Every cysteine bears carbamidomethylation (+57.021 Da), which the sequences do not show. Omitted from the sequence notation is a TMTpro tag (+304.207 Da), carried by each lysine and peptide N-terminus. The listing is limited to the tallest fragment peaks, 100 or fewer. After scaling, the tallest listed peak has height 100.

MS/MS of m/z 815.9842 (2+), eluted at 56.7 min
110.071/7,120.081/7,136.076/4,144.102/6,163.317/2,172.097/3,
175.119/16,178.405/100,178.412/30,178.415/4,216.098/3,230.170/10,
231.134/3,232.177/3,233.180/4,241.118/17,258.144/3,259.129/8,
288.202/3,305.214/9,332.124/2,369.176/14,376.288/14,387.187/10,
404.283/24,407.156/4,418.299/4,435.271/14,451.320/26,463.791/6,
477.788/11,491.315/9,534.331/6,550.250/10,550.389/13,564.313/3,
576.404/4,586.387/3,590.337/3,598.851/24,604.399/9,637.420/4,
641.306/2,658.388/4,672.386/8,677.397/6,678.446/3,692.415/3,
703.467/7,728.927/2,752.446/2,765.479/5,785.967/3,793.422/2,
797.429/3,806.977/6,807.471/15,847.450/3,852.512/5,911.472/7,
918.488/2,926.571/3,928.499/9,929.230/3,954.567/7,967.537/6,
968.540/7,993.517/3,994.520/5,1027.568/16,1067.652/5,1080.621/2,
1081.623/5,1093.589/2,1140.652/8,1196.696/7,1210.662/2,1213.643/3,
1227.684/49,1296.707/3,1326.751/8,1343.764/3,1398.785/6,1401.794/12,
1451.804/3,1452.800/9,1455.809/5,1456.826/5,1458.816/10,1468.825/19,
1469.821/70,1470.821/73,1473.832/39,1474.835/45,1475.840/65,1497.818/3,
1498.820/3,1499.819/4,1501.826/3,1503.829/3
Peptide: VSIVNHLEFLR
Match probability: 0.99
Could also be: none
Formula: C69[13C]7H124N18[15N]2O19; Theoretical neutral mass: 1629.9527 Da; Precursor error: +0.7 ppm; Share of listed intensity explained: 30%; Bonds covered: 9 of 10; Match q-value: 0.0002; From protein: E3 ubiquitin-protein ligase HUWE1 (HUWE1, Q7Z6Z7); Protein positions: 2672-2682; Organism: Homo sapiens; Neutral mass: 1629.954 Da
Annotation:
* 110.071 = imm H
* 120.081 = imm F
* 175.119 = y1
* 288.202 = y2
* 305.214 = intact tag
* 376.288 = a1
* 404.283 = b1
* 435.271 = y3
* 477.788 = b6^2+
* 491.315 = b2
* 534.331 = b7^2+
* 564.313 = y4
* 576.404 = a3
* 586.387 = b3-H2O
* 590.337 = b8-NH3^2+
* 598.851 = b8^2+
* 604.399 = b3
* 672.386 = b9^2+
* 677.397 = y5
* 703.467 = b4
* 728.927 = b10^2+
* 797.429 = y6-NH3
* 806.977 = parent-H2O^2+
* 807.471 = parent-NH3^2+
* 911.472 = y7-NH3
* 926.571 = a6
* 928.499 = y7
* 954.567 = b6
* 1027.568 = y8
* 1067.652 = b7
* 1140.652 = y9
* 1196.696 = b8
* 1210.662 = y10-NH3
* 1227.684 = y10
* 1343.764 = b9

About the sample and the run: Derived from Homo sapiens. enzyme=trypsin. Instrument and fragmentation method: Orbitrap Fusion Lumos, HCD.